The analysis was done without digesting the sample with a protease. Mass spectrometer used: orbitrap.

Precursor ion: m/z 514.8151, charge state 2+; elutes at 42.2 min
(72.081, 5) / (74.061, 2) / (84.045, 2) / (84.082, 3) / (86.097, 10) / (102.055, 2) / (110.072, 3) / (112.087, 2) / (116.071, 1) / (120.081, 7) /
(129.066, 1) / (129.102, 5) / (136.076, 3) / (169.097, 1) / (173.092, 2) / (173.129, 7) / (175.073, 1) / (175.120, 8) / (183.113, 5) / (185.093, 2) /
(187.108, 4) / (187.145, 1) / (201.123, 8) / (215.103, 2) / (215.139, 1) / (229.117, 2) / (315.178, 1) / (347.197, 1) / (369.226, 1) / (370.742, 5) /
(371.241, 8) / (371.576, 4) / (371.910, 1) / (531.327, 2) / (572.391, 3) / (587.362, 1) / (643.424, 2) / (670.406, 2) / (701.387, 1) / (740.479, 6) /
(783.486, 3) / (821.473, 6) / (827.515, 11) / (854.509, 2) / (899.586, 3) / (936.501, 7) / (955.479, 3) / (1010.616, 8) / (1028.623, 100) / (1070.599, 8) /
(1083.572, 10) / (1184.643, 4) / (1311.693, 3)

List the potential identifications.
- EVIRALTAR, probability 98%

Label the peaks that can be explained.
72.081: imm V, 74.061: imm T, 84.045: imm E-H2O, 86.097: imm L/I, 102.055: a1+, 112.087: imm R-NH3, 175.120: y1+, 201.123: a2+, 229.117: b2+, 347.197: y3+, 531.327: y5+, 670.406: y6-NH3+, 783.486: b7+, 854.509: b8+, 899.586: y8+, 1028.623: prec+

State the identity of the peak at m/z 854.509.
At m/z 854.509 the ion is b8+, which denotes the first 8 residues (EVIRALTA), charge 1+.

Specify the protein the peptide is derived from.
N-acetylglucosamine-6-phosphate deacetylase (AMDHD2, Q9Y303), residues 195 to 203.